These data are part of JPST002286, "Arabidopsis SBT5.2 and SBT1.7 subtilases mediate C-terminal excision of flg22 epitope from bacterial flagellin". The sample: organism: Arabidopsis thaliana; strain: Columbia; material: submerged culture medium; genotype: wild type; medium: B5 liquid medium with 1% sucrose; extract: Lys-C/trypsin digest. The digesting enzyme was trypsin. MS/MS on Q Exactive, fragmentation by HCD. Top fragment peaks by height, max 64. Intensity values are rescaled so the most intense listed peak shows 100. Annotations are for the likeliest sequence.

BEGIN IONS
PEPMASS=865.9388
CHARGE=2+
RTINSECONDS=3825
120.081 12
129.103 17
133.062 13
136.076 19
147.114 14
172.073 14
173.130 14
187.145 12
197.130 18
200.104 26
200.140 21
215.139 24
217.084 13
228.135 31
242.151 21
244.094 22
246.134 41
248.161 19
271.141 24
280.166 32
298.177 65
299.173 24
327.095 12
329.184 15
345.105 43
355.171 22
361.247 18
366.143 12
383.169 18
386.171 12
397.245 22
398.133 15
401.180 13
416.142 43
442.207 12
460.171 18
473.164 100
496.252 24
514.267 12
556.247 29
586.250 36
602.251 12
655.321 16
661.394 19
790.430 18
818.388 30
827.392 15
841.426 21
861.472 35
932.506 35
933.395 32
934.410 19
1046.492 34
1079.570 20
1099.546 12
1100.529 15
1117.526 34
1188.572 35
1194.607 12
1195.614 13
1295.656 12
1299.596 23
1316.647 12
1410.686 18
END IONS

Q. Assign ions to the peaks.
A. b3-H2O 298.177, y11 1188.572, y10 1117.526, y9 1046.492, y8 933.395, y7 818.388, y5 556.247, y2-H2O 200.104, int. QAA 271.141, int. VQA 299.173, b2 215.139, y12-NH3 1299.596, b4-H2O 397.245, y3 355.171, imm. Y 136.076, b2-H2O 197.130, y6 655.321, int. TVQ 329.184, y12 1316.647, y4 442.207, a2 187.145

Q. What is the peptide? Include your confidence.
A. ITTVQAAIDYVNSHQA (99%)

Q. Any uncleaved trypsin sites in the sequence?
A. Zero missed sites.

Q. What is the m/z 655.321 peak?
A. The peak at m/z 655.321 is assigned to y6, which represents the last 6 residues (VNSHQA), charge 1+.

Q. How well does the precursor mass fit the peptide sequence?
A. Calculated m/z: 865.9390; error: -0.3 ppm.